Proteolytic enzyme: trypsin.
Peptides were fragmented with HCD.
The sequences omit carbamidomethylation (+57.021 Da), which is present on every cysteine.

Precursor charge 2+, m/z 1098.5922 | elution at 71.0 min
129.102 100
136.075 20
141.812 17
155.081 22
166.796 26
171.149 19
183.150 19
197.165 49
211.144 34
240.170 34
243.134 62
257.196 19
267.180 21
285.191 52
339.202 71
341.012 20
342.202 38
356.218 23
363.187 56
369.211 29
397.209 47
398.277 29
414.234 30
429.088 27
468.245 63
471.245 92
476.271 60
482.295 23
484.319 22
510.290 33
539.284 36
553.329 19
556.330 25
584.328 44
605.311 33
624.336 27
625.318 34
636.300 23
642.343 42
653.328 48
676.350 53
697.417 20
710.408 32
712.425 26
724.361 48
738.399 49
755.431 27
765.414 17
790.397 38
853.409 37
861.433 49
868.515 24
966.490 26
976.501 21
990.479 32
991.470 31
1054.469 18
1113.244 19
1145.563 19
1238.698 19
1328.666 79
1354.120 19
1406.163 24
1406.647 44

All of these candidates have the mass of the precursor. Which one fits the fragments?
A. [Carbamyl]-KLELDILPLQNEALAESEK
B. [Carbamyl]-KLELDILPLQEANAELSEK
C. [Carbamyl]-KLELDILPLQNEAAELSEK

Answer: B ([Carbamyl]-KLELDILPLQEANAELSEK).

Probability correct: 0.98
Marked peaks: y3 363.187 | y4 476.271 | y5 605.311 | y6 676.350 | y7 790.397 | y8 861.433 | y9 990.479 | y12 1328.666 | b2 285.191 | b3 414.234 | b5 642.343 | b6 755.431 | b7 868.515 | y1-H2O 129.102 | b2-H2O 267.180 | b3-NH3 397.209 | b4-NH3 510.290 | b5-H2O 624.336 | b5-NH3 625.318 | b6-NH3 738.399 | a2 257.196 | int PLQ 339.202 | int LDI 342.202 | int LEL 356.218 | int PLQE 468.245 | int LELD 471.245 | int PLQEA 539.284 | int PLQEAN 653.328